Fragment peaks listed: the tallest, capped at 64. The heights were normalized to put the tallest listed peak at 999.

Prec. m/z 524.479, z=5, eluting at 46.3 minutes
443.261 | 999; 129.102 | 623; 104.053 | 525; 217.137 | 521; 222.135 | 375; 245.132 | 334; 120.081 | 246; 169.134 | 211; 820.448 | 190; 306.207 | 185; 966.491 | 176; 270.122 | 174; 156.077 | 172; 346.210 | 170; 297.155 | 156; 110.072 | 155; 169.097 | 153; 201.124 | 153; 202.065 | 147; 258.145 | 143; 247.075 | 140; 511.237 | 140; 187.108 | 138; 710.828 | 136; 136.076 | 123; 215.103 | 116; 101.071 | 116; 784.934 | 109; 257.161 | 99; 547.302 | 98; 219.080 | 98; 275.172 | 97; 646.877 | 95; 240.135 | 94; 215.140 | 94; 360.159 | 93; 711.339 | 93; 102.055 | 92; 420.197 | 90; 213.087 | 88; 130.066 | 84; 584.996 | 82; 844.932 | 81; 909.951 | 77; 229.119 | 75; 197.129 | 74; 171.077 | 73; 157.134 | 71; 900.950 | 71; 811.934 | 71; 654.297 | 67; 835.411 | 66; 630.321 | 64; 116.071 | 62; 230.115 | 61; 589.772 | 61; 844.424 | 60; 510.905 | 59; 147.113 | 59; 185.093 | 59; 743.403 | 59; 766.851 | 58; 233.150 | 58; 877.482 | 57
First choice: LMVEMEKKLEKGEAIDSMIPAQK
Confidence in the match: fairly high
Molecular formula: C113H196N28O36S3; Monoisotopic mass: 2617.3529 Da; Bond coverage: 7 of 22; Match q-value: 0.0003; Protein match: creatine kinase (C7ASM1); Observed mass: 2617.359 Da; Residues the ladder does not order: L1-M2, V3-K11, G12-S17, M18-I19
Marked peaks: 443.261 = y4, 129.102 = y1-H2O, 104.053 = imm(M), 217.137 = a2, 222.135 = y4(2+), 245.132 = b2, 966.491 = b17(2+), 346.210 = y3, 297.155 = internal PAQ, 258.145 = y2-NH3, 101.071 = imm(Q), 257.161 = y2-H2O, 275.172 = y2, 360.159 = internal MVE, 102.055 = imm(E), 630.321 = y12(2+), 147.113 = y1

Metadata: Sample species: Siniperca chuatsi. Sample details: material: fermented fish (Chouguiyu); treatment: spontaneous fermentation; time: 8 days fermentation; extract: peptide extract (0.01 M HCl, ethanol deproteinised). These are peptides measured without any protease digest. Tandem mass spectra were obtained on Q Exactive HF by means of HCD fragmentation.